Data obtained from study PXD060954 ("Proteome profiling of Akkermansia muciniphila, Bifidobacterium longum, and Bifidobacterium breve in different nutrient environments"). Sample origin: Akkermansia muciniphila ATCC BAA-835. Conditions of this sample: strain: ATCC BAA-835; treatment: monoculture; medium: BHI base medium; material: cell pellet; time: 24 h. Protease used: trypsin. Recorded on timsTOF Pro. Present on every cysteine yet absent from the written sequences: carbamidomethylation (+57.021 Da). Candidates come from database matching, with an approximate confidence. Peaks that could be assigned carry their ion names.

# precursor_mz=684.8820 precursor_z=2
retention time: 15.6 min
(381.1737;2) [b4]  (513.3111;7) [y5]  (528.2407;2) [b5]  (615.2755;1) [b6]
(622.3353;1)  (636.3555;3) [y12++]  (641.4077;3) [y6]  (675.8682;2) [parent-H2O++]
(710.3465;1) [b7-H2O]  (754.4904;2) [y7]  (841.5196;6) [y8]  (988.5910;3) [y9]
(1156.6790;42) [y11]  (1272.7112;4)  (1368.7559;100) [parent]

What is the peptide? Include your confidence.
  PDPAFSLKPVAAR (firm)

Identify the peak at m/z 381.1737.
You are looking at b4 at m/z 381.1737, which corresponds to the first 4 residues (PDPA), charge 1+.

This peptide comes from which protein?
Phosphoglycerate kinase (pgk, B2UKW8), residues 67 to 79.